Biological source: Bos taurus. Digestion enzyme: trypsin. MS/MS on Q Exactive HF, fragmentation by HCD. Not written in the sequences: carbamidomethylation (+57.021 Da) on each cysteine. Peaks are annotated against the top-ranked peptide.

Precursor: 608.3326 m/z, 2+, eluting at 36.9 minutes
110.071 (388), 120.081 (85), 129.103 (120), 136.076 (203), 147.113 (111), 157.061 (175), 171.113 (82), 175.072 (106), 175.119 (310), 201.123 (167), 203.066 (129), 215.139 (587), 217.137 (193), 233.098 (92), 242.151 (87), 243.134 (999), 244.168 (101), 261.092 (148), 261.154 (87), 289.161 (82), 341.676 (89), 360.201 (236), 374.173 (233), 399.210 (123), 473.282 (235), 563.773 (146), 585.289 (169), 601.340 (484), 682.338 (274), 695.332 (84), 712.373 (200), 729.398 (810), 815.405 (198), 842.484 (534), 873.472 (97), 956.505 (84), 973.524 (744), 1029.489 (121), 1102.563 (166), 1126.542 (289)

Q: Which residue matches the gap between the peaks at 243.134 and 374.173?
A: That is a gap of 131.039, so it matches methionine (M) (residue mass 131.040).

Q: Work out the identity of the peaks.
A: 175.119 y1, 215.139 a2, 242.151 int(LQ), 243.134 b2, 289.161 y2, 360.201 y3, 374.173 b3, 473.282 y4, 601.340 y5, 712.373 y6-NH3, 729.398 y6, 842.484 y7, 973.524 y8, 1102.563 y9

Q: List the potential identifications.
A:
  LEMLQQIANR - high, 99%

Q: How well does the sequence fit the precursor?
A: The error is +5.3 ppm relative to the theoretical m/z of 608.3293.

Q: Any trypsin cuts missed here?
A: Missed cleavages: none.